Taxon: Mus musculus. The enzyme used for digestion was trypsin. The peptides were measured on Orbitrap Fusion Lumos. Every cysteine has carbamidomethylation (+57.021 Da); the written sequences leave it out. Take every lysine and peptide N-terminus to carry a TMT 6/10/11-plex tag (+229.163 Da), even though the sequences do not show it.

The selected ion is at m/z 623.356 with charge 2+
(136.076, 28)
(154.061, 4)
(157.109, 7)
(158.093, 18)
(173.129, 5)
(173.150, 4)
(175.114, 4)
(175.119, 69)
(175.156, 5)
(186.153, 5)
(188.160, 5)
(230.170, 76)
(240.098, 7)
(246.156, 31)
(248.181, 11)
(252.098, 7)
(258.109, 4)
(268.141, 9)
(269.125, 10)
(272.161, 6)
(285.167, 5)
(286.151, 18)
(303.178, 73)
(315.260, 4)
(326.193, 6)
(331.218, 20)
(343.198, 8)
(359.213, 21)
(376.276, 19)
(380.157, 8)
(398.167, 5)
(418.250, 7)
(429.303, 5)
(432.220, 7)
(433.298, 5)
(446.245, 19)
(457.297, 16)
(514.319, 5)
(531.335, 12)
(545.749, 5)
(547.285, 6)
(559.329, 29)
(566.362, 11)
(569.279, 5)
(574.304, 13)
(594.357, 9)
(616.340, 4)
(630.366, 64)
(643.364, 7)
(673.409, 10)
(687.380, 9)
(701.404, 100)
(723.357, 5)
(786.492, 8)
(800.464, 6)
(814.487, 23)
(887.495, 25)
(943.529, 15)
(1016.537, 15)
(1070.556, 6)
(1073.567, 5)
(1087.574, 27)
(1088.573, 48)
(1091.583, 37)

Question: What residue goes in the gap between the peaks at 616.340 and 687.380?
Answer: Observed difference: 71.040. Matching residue: alanine (A). Residue mass: 71.037.

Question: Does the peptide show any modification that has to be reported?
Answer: Negative.

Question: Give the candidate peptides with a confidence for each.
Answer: ESLAAIEQR
Probability: 99%

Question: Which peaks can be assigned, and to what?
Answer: 175.119 -> y1 +R, 303.178 -> y2 +Q, 432.220 -> y3 +E, 616.340 -> y5 +AI, 687.380 -> y6 +A, 800.464 -> y7 +L, 887.495 -> y8 +S, 359.213 -> b1 +E, 446.245 -> b2 +S, 559.329 -> b3 +L, 630.366 -> b4 +A, 701.404 -> b5 +A, 814.487 -> b6 +I, 943.529 -> b7 +E, 157.109 -> y1-H2O, 158.093 -> y1-NH3, 285.167 -> y2-H2O, 286.151 -> y2-NH3, 331.218 -> a1, 418.250 -> a2, 531.335 -> a3, 673.409 -> a5, 786.492 -> a6, 240.098 -> internal EQ-H2O, 258.109 -> internal EQ, 272.161 -> internal SLA, 343.198 -> internal SLAA, 230.170 -> cleaved tag

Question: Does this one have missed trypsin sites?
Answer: No site was missed.

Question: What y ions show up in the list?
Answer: y1, y2, y3, y5, y6, y7 and y8.

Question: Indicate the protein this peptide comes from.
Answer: Sodium channel protein type 4 subunit alpha (Scn4a, Q9ER60), residues 23 to 31 (other genes whose proteins hold it: 1).